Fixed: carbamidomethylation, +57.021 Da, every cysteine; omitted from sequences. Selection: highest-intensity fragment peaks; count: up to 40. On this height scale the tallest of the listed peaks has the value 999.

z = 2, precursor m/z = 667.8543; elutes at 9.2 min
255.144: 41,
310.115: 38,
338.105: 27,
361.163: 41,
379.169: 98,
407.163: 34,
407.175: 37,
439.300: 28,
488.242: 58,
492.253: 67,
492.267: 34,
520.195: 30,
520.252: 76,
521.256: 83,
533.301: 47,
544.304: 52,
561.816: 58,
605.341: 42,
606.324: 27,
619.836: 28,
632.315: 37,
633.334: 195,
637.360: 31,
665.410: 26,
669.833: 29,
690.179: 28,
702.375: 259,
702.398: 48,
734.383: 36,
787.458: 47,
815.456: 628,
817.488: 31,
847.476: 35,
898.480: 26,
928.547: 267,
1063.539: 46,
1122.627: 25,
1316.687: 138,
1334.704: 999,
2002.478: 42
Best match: PDGHLITLSEPR
Estimated probability: 99%
Could also be: none
Modifications: none
Monoisotopic mass: 1333.6990 Da
Bond coverage: 8 of 11
Measured neutral mass: 1333.694 Da
Termini: one end was not made by the enzyme
Order not shown by the fragments: P1-D2, S9-E10, P11-R12
Assigned peaks: 488.242: y4, 702.375: y6, 815.456: y7, 928.547: y8, 533.301: y9²⁺, 1122.627: y10, 561.816: y10²⁺, 407.163: b4, 520.252: b5, 633.334: b6, 734.383: b7, 847.476: b8, 1063.539: b10, 255.144: y2-NH3, 379.169: a4, 492.253: a5, 605.341: a6, 1334.704: p, 310.115: int. DGH

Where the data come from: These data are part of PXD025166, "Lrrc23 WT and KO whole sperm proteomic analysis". The sample was prepared from Mus musculus. Sample conditions: material: sperm; genotype: wild type; extract: urea lysate, trypsin digest. Enzyme: trypsin. What were the spectra measured on? timsTOF Pro.